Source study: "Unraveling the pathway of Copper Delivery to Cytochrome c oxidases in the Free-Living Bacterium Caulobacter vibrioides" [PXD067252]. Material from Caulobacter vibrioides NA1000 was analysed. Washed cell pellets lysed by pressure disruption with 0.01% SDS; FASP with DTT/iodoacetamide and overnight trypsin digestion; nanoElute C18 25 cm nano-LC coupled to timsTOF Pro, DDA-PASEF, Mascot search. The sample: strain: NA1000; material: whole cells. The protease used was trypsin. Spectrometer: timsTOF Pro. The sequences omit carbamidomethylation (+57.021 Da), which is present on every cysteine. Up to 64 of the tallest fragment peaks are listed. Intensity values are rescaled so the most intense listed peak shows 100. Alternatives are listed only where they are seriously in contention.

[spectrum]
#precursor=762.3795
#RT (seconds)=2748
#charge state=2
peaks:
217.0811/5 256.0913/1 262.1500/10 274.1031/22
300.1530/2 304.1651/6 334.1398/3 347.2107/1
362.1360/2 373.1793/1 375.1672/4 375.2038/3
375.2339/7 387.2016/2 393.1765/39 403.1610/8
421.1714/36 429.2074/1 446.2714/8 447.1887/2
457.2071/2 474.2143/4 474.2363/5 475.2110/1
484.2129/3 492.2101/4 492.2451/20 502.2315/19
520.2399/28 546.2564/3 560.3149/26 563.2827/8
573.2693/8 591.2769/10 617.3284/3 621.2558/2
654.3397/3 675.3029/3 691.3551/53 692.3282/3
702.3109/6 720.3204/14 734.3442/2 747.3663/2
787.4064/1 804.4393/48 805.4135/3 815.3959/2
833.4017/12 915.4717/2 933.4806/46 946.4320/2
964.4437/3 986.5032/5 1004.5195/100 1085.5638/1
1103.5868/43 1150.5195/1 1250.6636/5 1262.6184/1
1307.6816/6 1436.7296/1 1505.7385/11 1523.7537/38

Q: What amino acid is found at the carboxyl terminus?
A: Arginine, R.

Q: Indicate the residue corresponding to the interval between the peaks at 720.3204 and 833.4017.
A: Taking the difference yields 113.0813, in agreement with leucine or isoleucine (L/I), residue mass 113.0841.

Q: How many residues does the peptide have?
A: Length: 14 residues.

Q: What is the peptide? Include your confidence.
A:
- SEGFVAELMNAISR (secure, 99%)

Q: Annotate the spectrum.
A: 262.1500 y2; 375.2339 y3; 446.2714 y4; 560.3149 y5; 691.3551 y6; 804.4393 y7; 933.4806 y8; 1004.5195 y9; 1103.5868 y10; 1250.6636 y11; 1307.6816 y12; 654.3397 y12++; 1436.7296 y13; 217.0811 b2; 274.1031 b3; 421.1714 b4; 520.2399 b5; 591.2769 b6; 720.3204 b7; 833.4017 b8; 964.4437 b9; 1262.6184 b12; 787.4064 y7-NH3; 915.4717 y8-H2O; 986.5032 y9-H2O; 256.0913 b3-H2O; 403.1610 b4-H2O; 502.2315 b5-H2O; 573.2693 b6-H2O; 702.3109 b7-H2O; 815.3959 b8-H2O; 946.4320 b9-H2O; 393.1765 a4; 492.2451 a5; 563.2827 a6; 692.3282 a7; 805.4135 a8; 1523.7537 precursor; 300.1530 int. VAE; 304.1651 int. GFV; 334.1398 int. EGF; 375.2038 int. GFVA

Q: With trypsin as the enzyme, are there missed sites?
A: Zero missed sites.

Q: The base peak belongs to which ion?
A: m/z 1004.5195 = y9; the last 9 residues (AELMNAISR), charge 1+.